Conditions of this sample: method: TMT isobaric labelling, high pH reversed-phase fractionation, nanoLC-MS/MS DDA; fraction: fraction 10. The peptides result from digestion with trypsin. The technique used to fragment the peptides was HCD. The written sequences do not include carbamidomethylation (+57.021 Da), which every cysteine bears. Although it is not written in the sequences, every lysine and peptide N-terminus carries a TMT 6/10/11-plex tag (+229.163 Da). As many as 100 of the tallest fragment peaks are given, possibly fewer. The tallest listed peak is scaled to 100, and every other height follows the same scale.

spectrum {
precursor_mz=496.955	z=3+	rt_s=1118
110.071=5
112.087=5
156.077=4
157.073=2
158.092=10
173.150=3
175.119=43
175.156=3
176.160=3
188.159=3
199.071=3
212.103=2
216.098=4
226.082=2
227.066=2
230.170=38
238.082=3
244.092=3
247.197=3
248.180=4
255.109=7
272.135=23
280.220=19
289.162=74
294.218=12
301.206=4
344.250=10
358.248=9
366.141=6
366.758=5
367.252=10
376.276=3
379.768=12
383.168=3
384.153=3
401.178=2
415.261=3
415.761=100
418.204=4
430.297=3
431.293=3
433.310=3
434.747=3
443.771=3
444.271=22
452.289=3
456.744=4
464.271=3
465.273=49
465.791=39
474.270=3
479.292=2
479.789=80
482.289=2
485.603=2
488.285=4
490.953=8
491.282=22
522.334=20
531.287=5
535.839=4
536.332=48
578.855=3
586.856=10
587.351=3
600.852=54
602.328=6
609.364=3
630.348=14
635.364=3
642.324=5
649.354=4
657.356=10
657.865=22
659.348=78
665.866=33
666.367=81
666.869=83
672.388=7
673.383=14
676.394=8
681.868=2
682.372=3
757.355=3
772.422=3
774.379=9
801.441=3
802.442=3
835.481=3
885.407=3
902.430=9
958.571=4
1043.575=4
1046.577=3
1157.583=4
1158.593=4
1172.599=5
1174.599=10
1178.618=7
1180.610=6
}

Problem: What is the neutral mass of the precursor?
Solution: 1487.843 Da, the result of (m/z minus 1.00728) times 3.

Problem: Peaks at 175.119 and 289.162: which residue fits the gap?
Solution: The separation is 114.043, consistent with asparagine (N) at residue mass 114.043.

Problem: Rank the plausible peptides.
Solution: KQDGAIENR
Match probability: 99%
Other possibilities: none

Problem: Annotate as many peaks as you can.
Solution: 415.761 [b3^2] | 479.789 [b5^2] | 659.348 [y6] | 289.162 [y2] | 600.852 [b7^2] | 536.332 [b6^2] | 175.119 [y1] | 230.170 [tag ion] | 272.135 [y2-NH3] | 444.271 [b4^2] | 491.282 [precursor-NH3^3] | 294.218 [b1^2] | 158.092 [y1-NH3] | 774.379 [y7] | 358.248 [b2^2] | 902.430 [y8] | 490.953 [precursor-H2O^3] | 602.328 [y5] | 112.087 [immonium R-NH3] | 642.324 [y6-NH3] | 531.287 [y4] | 418.204 [y3] | 958.571 [b5] | 216.098 [QD-CO internal] | 885.407 [y8-NH3] | 244.092 [QD internal] | 401.178 [y3-NH3]